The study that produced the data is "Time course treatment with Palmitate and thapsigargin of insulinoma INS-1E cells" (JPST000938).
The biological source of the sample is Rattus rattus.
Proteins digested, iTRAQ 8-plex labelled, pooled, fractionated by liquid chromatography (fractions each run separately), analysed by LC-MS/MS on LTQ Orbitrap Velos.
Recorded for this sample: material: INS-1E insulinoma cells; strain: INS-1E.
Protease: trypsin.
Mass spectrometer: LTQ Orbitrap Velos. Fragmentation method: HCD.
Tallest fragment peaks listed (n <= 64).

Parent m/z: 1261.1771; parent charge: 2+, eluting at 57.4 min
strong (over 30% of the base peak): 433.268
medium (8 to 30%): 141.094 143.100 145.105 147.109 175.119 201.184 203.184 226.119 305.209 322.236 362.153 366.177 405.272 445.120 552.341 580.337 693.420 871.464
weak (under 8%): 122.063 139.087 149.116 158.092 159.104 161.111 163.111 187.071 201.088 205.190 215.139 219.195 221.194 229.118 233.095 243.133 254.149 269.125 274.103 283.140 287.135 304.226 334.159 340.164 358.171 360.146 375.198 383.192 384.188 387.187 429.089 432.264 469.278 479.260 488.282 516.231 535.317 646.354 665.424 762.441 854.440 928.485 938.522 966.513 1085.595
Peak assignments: 158.092 y1-17 | 175.119 y1 | 187.071 int GE | 201.088 int AE | 215.139 int LT | 226.119 int PQ | 229.118 int EV | 243.133 int EL | 274.103 int SGE | 283.140 int PQG | 287.135 y2-17 | 305.209 intact tag | 358.171 y3-17 | 375.198 y3 | 384.188 int TPQG | 387.187 int LSGE | 405.272 a1 | 433.268 b1 | 488.282 y4 | 552.341 a2 | 580.337 b2 | 646.354 y6 | 665.424 a3 | 693.420 b3 | 762.441 b4-18 | 854.440 y8-17 | 871.464 y8 | 938.522 a6 | 966.513 b6 | 1085.595 y10
Proposed peptides:
- [iTRAQ8plex]-QFLSGELEVELTPQGTLAER: confident
Modified residues: an iTRAQ 8-plex tag on the N-terminus | Cleavages seen: 10 of 19 | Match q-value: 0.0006 | Source protein: Succinyl-CoA:3-ketoacid coenzyme A transferase 1, mitochondrial (Oxct1, B2GV06) | Position in protein: 125-144 | Precursor neutral mass: 2520.340 Da